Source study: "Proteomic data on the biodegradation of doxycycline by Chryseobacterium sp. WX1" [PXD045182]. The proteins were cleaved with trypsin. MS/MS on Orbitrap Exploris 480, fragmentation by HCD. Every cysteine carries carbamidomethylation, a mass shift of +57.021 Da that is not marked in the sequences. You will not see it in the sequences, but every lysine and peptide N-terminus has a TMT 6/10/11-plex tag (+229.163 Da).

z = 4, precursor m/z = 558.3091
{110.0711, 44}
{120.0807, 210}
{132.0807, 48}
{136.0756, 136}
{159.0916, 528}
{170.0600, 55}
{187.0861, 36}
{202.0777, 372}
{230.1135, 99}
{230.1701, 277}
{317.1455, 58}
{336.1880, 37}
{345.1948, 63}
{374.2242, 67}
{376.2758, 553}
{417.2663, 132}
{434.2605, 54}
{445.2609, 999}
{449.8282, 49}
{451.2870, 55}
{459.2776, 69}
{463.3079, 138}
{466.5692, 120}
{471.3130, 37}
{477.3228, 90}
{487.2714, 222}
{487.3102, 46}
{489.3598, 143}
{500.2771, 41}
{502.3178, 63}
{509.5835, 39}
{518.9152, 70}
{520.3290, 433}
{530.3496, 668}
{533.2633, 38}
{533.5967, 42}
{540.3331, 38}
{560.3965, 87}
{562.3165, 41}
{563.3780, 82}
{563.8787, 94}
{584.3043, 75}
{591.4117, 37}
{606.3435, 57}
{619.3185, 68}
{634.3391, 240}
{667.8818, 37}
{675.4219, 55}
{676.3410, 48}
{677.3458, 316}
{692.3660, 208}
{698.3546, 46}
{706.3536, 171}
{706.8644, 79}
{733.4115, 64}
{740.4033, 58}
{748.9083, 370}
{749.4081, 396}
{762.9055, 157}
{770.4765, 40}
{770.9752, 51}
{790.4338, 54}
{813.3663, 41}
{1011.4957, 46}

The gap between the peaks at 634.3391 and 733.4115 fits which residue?
The spacing comes out at 99.0724. That corresponds to valine (V), residue mass 99.0684.

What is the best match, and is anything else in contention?
AGEFVYDRPFLWGSK
Estimated probability: 0.99

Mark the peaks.
imm. F: 120.0807
imm. Y: 136.0756
imm. W: 159.0916
tag ion: 230.1701
y4-17^2+: 345.1948
y1: 376.2758
a3: 459.2776
y2: 463.3079
b3: 487.2714
y3-18: 502.3178
y3: 520.3290
b8^2+: 584.3043
a4: 606.3435
b4: 634.3391
b5: 733.4115
y10-18^2+: 740.4033
y10^2+: 749.4081
b11^2+: 762.9055
y11-17^2+: 790.4338
b7: 1011.4957

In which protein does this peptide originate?
cytochrome-c oxidase (AOB46_06830, A0A0N0IX38, Chryseobacterium indologenes), residues 602 to 616 (shared; other genes: 5).

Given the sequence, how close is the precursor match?
Referenced to the computed m/z of 558.3070, the error is +3.8 ppm.

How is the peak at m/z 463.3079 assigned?
Peak m/z 463.3079 -> y2: the last 2 residues (SK), charge 1+.